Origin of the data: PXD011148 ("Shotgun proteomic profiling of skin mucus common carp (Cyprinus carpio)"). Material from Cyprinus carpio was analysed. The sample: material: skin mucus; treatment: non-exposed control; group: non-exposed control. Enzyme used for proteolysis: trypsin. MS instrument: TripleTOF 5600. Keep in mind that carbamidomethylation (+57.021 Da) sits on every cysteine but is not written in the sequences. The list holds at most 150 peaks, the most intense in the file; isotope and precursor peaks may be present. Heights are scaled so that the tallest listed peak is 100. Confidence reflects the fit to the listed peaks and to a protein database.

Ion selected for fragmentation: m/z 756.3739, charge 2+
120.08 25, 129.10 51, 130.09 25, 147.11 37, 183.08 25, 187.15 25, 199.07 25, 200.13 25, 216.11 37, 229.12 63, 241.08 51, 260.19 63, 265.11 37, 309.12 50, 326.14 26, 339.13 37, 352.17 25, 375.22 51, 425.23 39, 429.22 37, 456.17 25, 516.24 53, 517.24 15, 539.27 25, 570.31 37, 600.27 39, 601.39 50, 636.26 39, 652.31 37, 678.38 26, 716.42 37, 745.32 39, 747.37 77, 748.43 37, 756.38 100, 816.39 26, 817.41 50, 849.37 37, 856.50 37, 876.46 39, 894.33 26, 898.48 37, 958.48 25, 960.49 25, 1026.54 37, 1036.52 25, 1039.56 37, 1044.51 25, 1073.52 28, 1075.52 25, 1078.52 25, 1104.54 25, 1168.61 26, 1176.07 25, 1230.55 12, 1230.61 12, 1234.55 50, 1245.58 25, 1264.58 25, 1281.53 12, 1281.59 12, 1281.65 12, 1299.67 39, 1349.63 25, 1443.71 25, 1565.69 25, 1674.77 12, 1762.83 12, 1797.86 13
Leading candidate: QSQEYQM(+15.99)LLDIK (99%)
Modifications: oxidation on M7
Calculated monoisotopic mass: 1510.7337 Da
Backbone bonds with an ion: 8 of 11
Observed mass: 1510.733 Da
Order taken from the database: Q1-Q3
Ions assigned:
130.09 → y1-NH3
147.11 → y1
199.07 → b2-NH3
260.19 → y2
326.14 → b3-H2O
375.22 → y3
456.17 → b4-NH3
601.39 → y5
636.26 → b5
747.37 → prec-H2O++
748.43 → y6
894.33 → b7-NH3
1039.56 → y8
1073.52 → b9-CH4SO
1168.61 → y9
1234.55 → b10-H2O